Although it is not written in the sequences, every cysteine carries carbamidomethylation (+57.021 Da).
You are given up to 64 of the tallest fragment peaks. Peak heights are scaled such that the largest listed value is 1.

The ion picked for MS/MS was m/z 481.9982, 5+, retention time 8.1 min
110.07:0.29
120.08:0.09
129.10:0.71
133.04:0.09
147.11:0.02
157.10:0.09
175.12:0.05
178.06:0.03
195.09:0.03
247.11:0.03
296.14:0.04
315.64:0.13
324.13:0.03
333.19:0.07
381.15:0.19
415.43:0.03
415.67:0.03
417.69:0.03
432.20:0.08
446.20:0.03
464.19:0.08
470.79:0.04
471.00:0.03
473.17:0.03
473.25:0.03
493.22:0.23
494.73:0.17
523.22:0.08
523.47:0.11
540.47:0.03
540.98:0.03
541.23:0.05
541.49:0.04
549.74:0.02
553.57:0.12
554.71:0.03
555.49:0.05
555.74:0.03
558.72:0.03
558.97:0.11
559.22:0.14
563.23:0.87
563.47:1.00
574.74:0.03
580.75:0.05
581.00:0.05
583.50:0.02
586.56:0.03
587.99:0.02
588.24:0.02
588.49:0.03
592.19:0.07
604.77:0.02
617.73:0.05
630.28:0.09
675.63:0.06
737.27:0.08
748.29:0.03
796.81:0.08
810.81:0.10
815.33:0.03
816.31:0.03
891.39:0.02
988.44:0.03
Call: GVCCRDGRHCCPGGFHCSAR
How sure: 99%
Theoretical neutral mass: 2404.9565 Da; Explained intensity: 39%; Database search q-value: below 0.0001; Protein: Progranulin (Grn, P28798); Residues: 545-564; Protein's organism: Mus musculus; Neutral mass: 2404.955 Da; Order not fixed by the main ion series: G1-V2, C3-D6, G7-H9, S18-A19
Identified fragments: {"110.07": "Imm-H", "120.08": "Imm-F", "129.10": "a2", "133.04": "Imm-C(cam)", "157.10": "b2", "175.12": "y1", "247.11": "y4++", "315.64": "y5++", "333.19": "y3", "417.69": "y7++", "446.20": "y8++", "493.22": "y4", "494.73": "y9++", "541.23": "b9-NH3++", "549.74": "b9++", "553.57": "y14+++", "574.74": "y10++", "592.19": "internal-CCRD", "630.28": "y5", "748.29": "b6", "815.33": "b14++", "891.39": "y8", "988.44": "y9"}

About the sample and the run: The sample comes from Mus musculus. Sample conditions: material: primary myoblasts; genotype: floxed control (Tnf flox); time: 2 days differentiation; extract: cytoplasmic protein fraction. The peptides come from proteins digested with trypsin. Setup: Orbitrap Exploris 480, HCD.